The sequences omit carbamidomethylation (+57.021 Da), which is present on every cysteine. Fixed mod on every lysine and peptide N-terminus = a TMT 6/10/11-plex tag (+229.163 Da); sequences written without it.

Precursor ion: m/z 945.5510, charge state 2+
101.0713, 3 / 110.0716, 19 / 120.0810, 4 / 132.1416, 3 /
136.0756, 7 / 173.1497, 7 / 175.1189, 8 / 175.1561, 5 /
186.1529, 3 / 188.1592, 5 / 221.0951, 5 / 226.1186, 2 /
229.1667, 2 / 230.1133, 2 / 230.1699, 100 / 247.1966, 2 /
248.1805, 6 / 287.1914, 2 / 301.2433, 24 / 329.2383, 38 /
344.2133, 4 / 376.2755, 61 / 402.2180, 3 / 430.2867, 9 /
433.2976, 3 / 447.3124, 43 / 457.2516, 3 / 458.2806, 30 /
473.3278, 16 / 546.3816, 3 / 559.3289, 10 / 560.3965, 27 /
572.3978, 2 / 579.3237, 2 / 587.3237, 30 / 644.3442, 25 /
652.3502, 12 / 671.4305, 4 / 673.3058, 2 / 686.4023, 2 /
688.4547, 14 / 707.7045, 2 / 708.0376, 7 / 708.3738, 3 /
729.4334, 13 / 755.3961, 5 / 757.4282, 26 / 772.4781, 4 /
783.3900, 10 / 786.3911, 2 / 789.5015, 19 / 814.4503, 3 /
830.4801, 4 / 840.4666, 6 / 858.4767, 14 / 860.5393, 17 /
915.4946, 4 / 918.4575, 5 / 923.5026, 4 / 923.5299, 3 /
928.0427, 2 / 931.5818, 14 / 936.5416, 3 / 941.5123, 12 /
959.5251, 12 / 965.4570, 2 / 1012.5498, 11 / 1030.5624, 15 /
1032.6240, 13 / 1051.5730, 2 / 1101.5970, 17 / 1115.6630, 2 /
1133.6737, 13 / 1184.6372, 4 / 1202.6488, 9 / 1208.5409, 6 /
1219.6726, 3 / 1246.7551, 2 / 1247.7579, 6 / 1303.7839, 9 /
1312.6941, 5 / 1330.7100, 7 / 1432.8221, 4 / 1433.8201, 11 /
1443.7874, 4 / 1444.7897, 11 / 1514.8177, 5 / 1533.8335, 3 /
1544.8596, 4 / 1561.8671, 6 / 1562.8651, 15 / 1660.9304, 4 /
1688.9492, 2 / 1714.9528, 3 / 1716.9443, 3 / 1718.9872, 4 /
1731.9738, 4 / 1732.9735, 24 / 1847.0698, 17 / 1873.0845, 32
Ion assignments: 376.2755 [y1 +K], 447.3124 [y2 +A], 560.3965 [y3 +L], 688.4547 [y4 +Q], 789.5015 [y5 +T], 860.5393 [y6 +A], 931.5818 [y7 +A], 1032.6240 [y8 +T], 1133.6737 [y9 +T], 1246.7551 [y10 +L], 1303.7839 [y11 +G], 1432.8221 [y12 +E], 1561.8671 [y13 +E], 329.2383 [b1 +V], 458.2806 [b2 +E], 587.3237 [b3 +E], 644.3442 [b4 +G], 757.4282 [b5 +L], 858.4767 [b6 +T], 959.5251 [b7 +T], 1030.5624 [b8 +A], 1101.5970 [b9 +A], 1202.6488 [b10 +T], 1330.7100 [b11 +Q], 1443.7874 [b12 +L], 1514.8177 [b13 +A], 671.4305 [y4-NH3], 772.4781 [y5-NH3], 1115.6630 [y9-H2O], 840.4666 [b6-H2O], 941.5123 [b7-H2O], 1012.5498 [b8-H2O], 1184.6372 [b10-H2O], 1312.6941 [b11-H2O], 301.2433 [a1], 430.2867 [a2], 559.3289 [a3], 729.4334 [a5], 830.4801 [a6], 936.5416 [precursor-H2O++], 230.1133 [int. TQ], 101.0713 [Imm-Q], 230.1699 [tag ion]
Peptide call: VEEGLTTAATQLAK
Estimated confidence: 99%
Modifications: only the fixed ones
Elemental formula: C77[13C]8H146N18[15N]2O27
Calculated monoisotopic mass: 1889.0875 Da
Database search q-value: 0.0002
Residues the ladder does not order: none

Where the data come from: Origin (species): Staphylococcus aureus. The sample: tmt mix: ticagrelor doses and temperatures (2D thermal proteome profiling). The digest was prepared with trypsin. Spectra from Q Exactive.